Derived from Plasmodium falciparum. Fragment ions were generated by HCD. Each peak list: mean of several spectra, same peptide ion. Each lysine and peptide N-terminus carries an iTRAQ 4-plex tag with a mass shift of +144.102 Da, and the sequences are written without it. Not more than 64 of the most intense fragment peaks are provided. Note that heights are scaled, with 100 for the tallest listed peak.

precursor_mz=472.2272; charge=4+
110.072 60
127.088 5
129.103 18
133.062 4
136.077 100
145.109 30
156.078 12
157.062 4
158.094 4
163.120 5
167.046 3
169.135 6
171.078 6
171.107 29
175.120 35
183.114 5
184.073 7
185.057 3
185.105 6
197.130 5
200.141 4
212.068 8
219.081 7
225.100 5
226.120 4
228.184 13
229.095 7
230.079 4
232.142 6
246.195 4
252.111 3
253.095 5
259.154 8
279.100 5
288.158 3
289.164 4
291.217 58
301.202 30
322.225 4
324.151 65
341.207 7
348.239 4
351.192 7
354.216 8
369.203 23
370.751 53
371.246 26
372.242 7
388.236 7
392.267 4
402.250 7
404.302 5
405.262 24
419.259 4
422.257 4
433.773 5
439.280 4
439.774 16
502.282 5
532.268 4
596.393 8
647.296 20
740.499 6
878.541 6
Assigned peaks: 110.072 is immonium H; 136.077 is immonium Y; 145.109 is tag ion; 158.094 is y1-NH3; 169.135 is internal PV-CO; 175.120 is y1; 185.105 is b2²⁺; 197.130 is internal PV; 232.142 is b1; 279.100 is internal YD; 322.225 is y4²⁺; 324.151 is b4²⁺; 341.207 is a2; 351.192 is b2-H2O; 354.216 is y3-NH3; 369.203 is b2; 370.751 is y5²⁺; 371.246 is y3; 405.262 is y6-H3PO4²⁺; 532.268 is b3; 647.296 is b4; 740.499 is y5
Putative peptide: SHYDMNSS(+79.97)PKPVR, probability 0.95
Modified residues: phosphorylation on S8
Bond coverage: 8 of 12